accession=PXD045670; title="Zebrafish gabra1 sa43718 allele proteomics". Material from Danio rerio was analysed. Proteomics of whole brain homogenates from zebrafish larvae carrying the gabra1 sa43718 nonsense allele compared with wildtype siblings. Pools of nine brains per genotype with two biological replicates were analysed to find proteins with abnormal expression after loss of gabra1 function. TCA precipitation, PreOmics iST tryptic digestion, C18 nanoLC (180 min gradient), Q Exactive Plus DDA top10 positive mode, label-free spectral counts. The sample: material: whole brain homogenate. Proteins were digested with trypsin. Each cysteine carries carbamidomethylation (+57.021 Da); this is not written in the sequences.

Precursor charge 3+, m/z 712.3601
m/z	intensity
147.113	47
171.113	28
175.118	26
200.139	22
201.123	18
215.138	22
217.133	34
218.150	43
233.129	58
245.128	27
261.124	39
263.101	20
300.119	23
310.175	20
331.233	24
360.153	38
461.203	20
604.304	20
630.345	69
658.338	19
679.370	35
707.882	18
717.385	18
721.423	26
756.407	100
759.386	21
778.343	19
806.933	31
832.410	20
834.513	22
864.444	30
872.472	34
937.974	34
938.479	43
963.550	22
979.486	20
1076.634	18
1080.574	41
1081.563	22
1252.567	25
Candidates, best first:
1. YPFDTPGPPYKLEPSDIAK (prob. 0.99)
Chemical formula: C101H147N21O30 | Calculated monoisotopic mass: 2134.0623 Da | Precursor mass error: -1.8 ppm | Share of listed intensity explained: 70% | Cleavages seen: 12 of 18 | From protein: Titin isoform X1 (ttn.2, A0AC58GHF7) | Protein's organism: Danio rerio | Observed mass: 2134.058 Da
Assigned peaks: 147.11 y1; 200.14 y2-H2O; 201.12 y2-NH3; 217.13 int. PF-CO; 218.15 y2; 233.13 a2; 245.13 int. PF; 261.12 b2; 263.10 int. FD; 300.12 int. PSD; 331.23 y3; 360.15 int. PFD; 461.20 int. PFDT; 630.35 y6; 679.37 y12++; 707.88 y13++; 756.41 y14++; 759.39 y7; 778.34 b7; 806.93 y15++; 864.44 y16++; 872.47 y8; 937.97 y17++; 938.48 y17++ iso1